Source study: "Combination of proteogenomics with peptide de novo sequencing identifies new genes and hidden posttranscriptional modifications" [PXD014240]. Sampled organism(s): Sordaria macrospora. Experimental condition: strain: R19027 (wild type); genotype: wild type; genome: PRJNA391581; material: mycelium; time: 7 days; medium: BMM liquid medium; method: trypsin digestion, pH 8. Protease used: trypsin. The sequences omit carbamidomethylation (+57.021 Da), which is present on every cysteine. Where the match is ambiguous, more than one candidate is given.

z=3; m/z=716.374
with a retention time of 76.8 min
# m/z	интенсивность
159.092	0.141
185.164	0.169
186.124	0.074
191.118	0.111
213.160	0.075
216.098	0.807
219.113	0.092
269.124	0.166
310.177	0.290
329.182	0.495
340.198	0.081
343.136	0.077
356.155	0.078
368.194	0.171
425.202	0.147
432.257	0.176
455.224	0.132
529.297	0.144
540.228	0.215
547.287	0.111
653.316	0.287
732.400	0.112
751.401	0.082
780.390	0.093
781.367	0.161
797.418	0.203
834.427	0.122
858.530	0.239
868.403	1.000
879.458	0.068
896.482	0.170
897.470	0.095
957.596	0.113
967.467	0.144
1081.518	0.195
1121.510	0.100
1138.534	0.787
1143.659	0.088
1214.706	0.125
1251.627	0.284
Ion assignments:
* 310.177 = y2 +YK
* 425.202 = y3 +D
* 540.228 = y4 +D
* 653.316 = y5 +I
* 781.367 = y6 +Q
* 868.403 = y7 +S
* 967.467 = y8 +V
* 1081.518 = y9 +N
* 1138.534 = y10 +G
* 1251.627 = y11 +L
* 216.098 = b2 +TN
* 329.182 = b3 +L
* 529.297 = b5 +LS
* 797.418 = b8 +PGN
* 896.482 = b9 +V
* 1121.510 = y10-NH3
* 780.390 = b8-NH3
* 879.458 = b9-NH3
* 185.164 = int(VL-CO)
* 213.160 = int(VL)
* 269.124 = int(PGN)
* 356.155 = int(SPGN)
* 368.194 = int(PGNV)
Assignment: TNLLSPGNVLGNVSQIDDYK
How sure: 0.99
Modifications: none
Chemical formula: C93H151N25O33
Intensity explained: 76%
Backbone bonds with an ion: 14 of 19
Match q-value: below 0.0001
Species: Sordaria macrospora
Observed mass: 2146.100 Da